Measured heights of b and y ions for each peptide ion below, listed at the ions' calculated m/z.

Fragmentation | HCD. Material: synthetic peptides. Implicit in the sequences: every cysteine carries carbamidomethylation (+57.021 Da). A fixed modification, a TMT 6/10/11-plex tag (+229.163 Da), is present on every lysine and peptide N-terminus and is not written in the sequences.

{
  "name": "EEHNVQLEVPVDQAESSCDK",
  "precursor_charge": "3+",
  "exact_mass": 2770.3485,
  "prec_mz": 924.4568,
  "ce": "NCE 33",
  "m_z": [1464.684, 1367.631, 1307.679, 1268.563, 1208.611, 1153.536, 1079.568, 1025.477, 967.472, 966.484, 954.440, 838.426, 825.397, 782.380, 739.357, 738.365, 732.846, 702.870, 654.343, 651.333, 625.314, 604.809, 540.288, 491.303, 488.255, 483.746, 419.716, 376.276, 370.182, 369.686, 359.213, 326.170, 313.161],
  "rel_int": [190, 20, 130, 70, 130, 50, 40, 110, 30, 90, 150, 190, 220, 20, 150, 140, 170, 10, 170, 100, 80, 930, 460, 80, 40, 1000, 330, 240, 320, 20, 20, 10, 40],
  "ann": ["y(11)", "y(10)", "b(9)", "y(9)", "b(8)", "y(8)", "b(7)", "y(7)", "y(15)²⁺", "b(6)", "y(6)", "b(5)", "y(5)", "y(12)²⁺", "b(4)", "y(4)", "y(11)²⁺", "b(10)²⁺", "b(9)²⁺", "y(3)", "b(3)", "b(8)²⁺", "b(7)²⁺", "y(2)", "b(2)", "b(6)²⁺", "b(5)²⁺", "y(1)", "b(4)²⁺", "y(4)²⁺", "b(1)", "y(3)²⁺", "b(3)²⁺"]
}

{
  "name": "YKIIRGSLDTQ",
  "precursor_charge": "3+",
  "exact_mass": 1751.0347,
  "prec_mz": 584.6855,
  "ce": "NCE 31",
  "m_z": [803.490, 752.966, 695.453, 680.411, 566.884, 488.833, 432.291, 375.749, 248.124, 147.076],
  "rel_int": [600, 1000, 100, 100, 100, 100, 100, 200, 400, 1000],
  "ann": ["b(10)²⁺", "b(9)²⁺", "b(8)²⁺", "y(10)²⁺", "b(5)²⁺", "b(4)²⁺", "b(3)²⁺", "b(2)²⁺", "y(2)", "y(1)"]
}

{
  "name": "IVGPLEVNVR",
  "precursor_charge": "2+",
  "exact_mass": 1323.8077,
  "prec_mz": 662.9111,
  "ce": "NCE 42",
  "m_z": [1051.635, 982.568, 937.592, 883.500, 838.524, 826.478, 729.425, 709.481, 616.341, 596.397, 499.344, 487.299, 442.323, 388.230, 343.254, 274.187, 175.119],
  "rel_int": [80, 470, 80, 420, 530, 150, 40, 310, 80, 30, 680, 470, 450, 90, 1000, 140, 690],
  "ann": ["b(8)", "y(9)", "b(7)", "y(8)", "b(6)", "y(7)", "y(6)", "b(5)", "y(5)", "b(4)", "b(3)", "y(4)", "b(2)", "y(3)", "b(1)", "y(2)", "y(1)"]
}